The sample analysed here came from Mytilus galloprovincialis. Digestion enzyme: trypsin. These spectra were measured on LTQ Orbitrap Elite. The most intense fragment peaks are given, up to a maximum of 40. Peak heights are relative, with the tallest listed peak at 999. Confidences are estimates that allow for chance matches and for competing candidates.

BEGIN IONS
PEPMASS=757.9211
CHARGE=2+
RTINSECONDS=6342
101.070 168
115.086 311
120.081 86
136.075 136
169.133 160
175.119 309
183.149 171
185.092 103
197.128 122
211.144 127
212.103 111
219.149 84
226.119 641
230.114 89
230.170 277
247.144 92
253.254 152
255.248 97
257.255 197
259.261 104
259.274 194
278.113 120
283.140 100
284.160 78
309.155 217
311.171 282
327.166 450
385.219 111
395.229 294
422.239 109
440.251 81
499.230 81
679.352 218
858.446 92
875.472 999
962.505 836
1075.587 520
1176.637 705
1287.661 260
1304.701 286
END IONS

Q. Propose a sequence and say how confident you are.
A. LPQTLSPVNYNIR (99%)

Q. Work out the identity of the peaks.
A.
101.070: Q immonium
136.075: Y immonium
169.133: internal-PV-CO
175.119: y1+
183.149: a2+
185.092: internal-SP
197.128: internal-PV
211.144: b2+
212.103: internal-QT-H2O
226.119: internal-PQ
230.114: internal-QT
278.113: internal-NY
284.160: internal-SPV
309.155: internal-PQT-H2O
311.171: internal-PVN
327.166: internal-PQT
385.219: y3-NH3+
422.239: b4-H2O+
440.251: b4+
679.352: y5+
858.446: y7-NH3+
875.472: y7+
962.505: y8+
1075.587: y9+
1176.637: y10+
1287.661: y11-NH3+
1304.701: y11+